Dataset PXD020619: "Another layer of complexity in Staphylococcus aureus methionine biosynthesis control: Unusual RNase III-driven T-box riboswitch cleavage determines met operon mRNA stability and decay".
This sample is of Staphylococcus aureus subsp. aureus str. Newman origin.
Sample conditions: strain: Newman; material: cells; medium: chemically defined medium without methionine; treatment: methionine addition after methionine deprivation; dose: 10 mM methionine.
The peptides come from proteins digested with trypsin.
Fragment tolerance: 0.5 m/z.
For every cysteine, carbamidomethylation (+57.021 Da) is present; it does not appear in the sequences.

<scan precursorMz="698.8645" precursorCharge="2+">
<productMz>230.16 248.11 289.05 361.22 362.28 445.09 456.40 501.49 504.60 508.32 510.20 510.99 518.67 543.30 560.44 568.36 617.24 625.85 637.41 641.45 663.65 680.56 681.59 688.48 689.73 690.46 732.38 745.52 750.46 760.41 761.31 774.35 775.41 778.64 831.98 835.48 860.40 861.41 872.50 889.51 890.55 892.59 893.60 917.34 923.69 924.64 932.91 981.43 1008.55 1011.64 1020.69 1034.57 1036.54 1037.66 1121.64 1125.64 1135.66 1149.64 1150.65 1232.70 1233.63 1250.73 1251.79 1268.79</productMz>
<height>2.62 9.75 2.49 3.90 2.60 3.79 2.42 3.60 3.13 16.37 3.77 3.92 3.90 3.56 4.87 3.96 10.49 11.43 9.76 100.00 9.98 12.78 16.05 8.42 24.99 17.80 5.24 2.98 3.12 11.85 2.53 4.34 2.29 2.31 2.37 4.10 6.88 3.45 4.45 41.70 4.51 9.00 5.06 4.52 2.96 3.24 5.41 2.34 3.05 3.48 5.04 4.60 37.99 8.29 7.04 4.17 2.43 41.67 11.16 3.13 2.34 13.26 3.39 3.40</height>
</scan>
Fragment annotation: 248.11 -> y2 +TK | 361.22 -> y3 +I | 508.32 -> y4 +F | 637.41 -> y5 +E | 750.46 -> y6 +I | 1011.64 -> y8 +FN | 1125.64 -> y9 +N | 641.45 -> y10^2 +R | 760.41 -> b6 | 889.51 -> b7 +E | 1036.54 -> b8 +F | 1149.64 -> b9 +I | 1250.73 -> b10 +T | 625.85 -> b10^2 | 230.16 -> y2-H2O | 872.50 -> b7-NH3 | 1232.70 -> b10-H2O | 1008.55 -> a8 | 1121.64 -> a9 | 689.73 -> precursor-H2O^2 | 761.31 -> b6+i | 890.55 -> b7+i | 1037.66 -> b8+i | 1150.65 -> b9+i | 1251.79 -> b10+i
Top hit: DRNFNIEFITK (prob. 0.99)
Modifications: none | Formula: C63H97N17O19 | Calculated monoisotopic mass: 1395.7147 Da | Matched intensity: 66% | Bond coverage: 9 of 10 | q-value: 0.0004 | Protein match: DNA-directed RNA polymerase subunit epsilon (rpoY, Q931U1) | Residues: 40-50 | Organism: Staphylococcus aureus